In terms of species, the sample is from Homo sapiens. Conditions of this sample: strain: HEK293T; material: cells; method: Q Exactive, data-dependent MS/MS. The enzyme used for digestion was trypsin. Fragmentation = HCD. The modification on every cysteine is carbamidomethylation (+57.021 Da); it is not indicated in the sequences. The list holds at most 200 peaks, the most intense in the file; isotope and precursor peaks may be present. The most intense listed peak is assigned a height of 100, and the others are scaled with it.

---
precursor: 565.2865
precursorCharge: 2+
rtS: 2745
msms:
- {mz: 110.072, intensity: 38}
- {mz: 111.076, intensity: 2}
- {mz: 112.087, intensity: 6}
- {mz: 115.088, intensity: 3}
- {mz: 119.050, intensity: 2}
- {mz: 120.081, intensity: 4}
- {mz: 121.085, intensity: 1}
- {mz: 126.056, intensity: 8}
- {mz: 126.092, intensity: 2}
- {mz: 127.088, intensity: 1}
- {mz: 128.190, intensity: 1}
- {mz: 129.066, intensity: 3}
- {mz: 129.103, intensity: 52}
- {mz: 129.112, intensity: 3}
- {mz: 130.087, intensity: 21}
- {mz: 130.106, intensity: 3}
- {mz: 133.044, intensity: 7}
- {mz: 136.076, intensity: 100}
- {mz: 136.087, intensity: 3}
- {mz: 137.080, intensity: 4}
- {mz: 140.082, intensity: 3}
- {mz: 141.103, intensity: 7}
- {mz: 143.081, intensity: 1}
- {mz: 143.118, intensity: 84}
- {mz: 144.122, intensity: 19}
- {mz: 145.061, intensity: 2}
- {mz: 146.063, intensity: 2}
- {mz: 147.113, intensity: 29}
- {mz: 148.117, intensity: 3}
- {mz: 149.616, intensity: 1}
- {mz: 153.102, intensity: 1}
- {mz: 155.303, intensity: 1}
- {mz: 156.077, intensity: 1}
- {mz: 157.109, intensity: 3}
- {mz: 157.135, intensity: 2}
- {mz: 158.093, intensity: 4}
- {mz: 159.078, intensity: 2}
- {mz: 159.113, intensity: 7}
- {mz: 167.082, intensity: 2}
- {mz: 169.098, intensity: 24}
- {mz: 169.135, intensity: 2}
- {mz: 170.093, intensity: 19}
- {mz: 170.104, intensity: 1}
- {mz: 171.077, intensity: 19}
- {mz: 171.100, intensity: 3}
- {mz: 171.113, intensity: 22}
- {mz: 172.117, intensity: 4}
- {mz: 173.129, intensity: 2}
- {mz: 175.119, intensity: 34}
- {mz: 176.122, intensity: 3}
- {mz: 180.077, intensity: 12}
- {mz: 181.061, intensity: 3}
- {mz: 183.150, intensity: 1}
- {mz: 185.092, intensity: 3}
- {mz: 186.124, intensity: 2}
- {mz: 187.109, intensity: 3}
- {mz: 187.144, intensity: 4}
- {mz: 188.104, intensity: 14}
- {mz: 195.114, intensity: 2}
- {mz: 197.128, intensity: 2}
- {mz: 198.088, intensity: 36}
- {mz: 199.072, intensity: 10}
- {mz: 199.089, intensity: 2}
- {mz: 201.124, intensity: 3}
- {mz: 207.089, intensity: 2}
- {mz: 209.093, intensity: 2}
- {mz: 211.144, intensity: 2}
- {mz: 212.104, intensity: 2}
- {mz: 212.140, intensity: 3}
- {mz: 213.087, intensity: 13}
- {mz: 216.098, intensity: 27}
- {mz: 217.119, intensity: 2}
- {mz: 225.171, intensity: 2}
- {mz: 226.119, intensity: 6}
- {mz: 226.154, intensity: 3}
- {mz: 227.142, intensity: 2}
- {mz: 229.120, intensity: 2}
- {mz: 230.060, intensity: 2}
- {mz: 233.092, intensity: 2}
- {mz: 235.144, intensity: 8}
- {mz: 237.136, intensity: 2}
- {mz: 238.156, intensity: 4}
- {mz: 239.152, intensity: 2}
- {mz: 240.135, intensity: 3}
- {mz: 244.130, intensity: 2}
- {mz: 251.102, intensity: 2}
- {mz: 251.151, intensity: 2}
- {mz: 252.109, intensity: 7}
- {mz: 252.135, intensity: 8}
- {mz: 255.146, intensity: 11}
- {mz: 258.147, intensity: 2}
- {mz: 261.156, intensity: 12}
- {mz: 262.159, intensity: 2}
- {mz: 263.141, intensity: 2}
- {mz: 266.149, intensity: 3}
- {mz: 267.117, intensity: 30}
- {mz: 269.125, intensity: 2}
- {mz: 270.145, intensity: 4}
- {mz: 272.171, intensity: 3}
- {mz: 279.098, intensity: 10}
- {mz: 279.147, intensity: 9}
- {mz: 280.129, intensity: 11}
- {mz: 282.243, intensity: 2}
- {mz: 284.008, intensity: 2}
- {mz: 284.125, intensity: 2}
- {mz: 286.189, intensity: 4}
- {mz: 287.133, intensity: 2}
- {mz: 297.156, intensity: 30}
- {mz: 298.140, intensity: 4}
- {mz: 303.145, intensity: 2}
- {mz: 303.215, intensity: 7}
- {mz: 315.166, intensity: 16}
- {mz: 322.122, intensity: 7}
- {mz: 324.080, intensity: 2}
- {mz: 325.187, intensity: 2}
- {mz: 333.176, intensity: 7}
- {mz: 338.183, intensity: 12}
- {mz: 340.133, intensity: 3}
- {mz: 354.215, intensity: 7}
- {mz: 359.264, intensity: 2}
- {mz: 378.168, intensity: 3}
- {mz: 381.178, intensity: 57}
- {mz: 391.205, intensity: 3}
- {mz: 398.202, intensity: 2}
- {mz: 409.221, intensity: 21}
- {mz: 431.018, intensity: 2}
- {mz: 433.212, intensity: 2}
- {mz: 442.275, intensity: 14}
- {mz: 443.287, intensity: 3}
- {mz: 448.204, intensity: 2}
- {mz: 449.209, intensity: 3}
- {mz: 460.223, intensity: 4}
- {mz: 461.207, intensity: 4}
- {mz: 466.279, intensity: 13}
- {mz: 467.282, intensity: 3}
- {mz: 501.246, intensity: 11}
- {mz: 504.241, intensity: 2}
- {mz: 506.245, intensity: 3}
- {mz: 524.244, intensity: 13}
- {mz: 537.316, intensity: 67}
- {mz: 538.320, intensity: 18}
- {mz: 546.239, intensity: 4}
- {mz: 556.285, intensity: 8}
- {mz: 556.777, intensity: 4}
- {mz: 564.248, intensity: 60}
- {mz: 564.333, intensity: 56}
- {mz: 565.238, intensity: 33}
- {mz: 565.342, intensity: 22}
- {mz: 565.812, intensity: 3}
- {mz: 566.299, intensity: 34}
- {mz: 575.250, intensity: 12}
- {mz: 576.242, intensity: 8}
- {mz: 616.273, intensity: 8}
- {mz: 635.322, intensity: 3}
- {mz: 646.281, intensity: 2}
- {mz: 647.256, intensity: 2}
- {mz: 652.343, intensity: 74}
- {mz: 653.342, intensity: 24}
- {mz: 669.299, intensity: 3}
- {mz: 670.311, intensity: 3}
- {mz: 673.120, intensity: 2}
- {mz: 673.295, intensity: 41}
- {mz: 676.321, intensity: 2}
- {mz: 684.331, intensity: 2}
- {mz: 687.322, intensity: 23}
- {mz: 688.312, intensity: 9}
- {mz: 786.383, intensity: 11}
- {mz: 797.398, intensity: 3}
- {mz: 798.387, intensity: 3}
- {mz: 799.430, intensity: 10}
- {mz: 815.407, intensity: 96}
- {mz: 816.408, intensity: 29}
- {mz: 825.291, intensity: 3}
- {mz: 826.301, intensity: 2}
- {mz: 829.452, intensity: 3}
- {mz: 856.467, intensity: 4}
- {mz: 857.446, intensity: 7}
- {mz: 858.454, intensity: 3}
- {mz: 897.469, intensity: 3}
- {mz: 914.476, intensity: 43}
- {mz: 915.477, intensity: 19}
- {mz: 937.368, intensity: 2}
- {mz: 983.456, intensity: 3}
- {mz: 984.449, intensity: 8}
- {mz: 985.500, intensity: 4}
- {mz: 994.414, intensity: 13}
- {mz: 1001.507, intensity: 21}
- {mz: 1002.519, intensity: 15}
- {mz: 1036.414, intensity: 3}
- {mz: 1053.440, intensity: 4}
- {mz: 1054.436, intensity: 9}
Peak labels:
147.11 y1 +K
303.22 y2 +R
466.28 y3 +Y
537.32 y4 +A
652.34 y5 +D
815.41 y6 +Y
914.48 y7 +V
1001.51 y8 +S
216.10 b2 +QS
315.17 b3 +V
983.46 b8
129.10 y1-H2O
130.09 y1-NH3
286.19 y2-NH3
635.32 y5-NH3
797.40 y6-H2O
798.39 y6-NH3
198.09 b2-H2O
199.07 b2-NH3
297.16 b3-H2O
298.14 b3-NH3
460.22 b4-H2O
461.21 b4-NH3
575.25 b5-H2O
646.28 b6-H2O
188.10 a2
556.29 parent-H2O(2+)
556.78 parent-NH3(2+)
159.11 int. SV-CO
169.10 int. SV-H2O
187.11 int. SV
235.14 int. VY-CO
251.10 int. YD-CO
263.14 int. VY
279.10 int. YD
378.17 int. VYD
112.09 immonium R-NH3
136.08 immonium Y
130.11 y1-H2O 13C
137.08 immonium Y 13C
148.12 y1 13C
199.09 b2-H2O 13C
467.28 y3 13C
538.32 y4 13C
653.34 y5 13C
816.41 y6 13C
915.48 y7 13C
1002.52 y8 13C
Peptide call: QSVYDAYRK
Est. probability: 0.99
Monoisotopic mass: 1128.5564 Da; Precursor mass error: +1.8 ppm; Bonds covered: 8 of 8; Order not fixed by the main ion series: none